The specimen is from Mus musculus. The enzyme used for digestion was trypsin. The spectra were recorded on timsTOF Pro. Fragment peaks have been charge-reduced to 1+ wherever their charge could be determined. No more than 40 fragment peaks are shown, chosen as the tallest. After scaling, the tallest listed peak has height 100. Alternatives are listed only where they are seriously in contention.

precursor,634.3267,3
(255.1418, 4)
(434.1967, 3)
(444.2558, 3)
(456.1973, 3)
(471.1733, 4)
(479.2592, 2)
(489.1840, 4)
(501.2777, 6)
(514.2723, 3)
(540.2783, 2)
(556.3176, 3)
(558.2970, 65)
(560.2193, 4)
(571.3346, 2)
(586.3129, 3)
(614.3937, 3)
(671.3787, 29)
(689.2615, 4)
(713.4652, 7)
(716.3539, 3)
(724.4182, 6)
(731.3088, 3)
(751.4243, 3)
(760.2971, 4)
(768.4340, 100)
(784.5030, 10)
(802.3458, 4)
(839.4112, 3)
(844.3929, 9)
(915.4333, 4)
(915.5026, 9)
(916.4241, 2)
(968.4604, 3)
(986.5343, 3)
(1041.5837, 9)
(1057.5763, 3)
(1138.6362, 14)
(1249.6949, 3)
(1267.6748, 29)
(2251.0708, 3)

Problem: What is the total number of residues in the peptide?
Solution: It contains 18 residues.

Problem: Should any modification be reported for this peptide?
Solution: None to report.

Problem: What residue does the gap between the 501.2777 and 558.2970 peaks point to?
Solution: They sit 57.0193 apart, and that matches glycine (G) (residue mass 57.0215).

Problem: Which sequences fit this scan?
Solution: LLETEEEAAFPLGGATPR (0.99)

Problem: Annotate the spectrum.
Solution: 768.4340: y_8 | 558.2970: y_6 | 671.3787: y_7 | 844.3929: b_7 | 915.5026: y_9 | 501.2777: y_5 | 255.1418: y_2-NH3 | 915.4333: b_8 | 489.1840: int(ETEE) | 586.3129: b_5 | 986.5343: y_10 | 1057.5763: y_11 | 444.2558: y_4 | 968.4604: b_9-H2O